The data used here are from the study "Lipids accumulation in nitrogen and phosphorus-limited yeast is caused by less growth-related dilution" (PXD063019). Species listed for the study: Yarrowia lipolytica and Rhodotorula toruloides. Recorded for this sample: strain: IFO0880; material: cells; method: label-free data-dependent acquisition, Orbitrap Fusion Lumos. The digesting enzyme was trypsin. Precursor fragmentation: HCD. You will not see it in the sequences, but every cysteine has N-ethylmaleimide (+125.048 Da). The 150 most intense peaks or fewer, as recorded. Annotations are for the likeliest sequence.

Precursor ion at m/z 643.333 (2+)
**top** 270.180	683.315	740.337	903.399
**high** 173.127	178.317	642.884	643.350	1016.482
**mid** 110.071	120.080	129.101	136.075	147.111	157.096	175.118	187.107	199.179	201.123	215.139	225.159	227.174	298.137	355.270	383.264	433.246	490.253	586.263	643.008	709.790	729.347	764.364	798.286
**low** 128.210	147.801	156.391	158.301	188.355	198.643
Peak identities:
129.10 a2
136.08 immonium Y
147.11 y1
157.10 b2
187.11 y2-NH3
199.18 internal LL-CO
227.17 internal LL
270.18 b3
355.27 a4
383.26 b4
586.26 y5
683.32 y6
740.34 y7
903.40 y8
1016.48 y9
Candidates:
1. GVLLYGPPGCGK, 99%
PTMs: only the fixed ones; Molecular formula: C59H92N14O16S; Explained intensity: 67%; Observed mass: 1284.651 Da; Order not shown by the fragments: G1-V2, P8-G11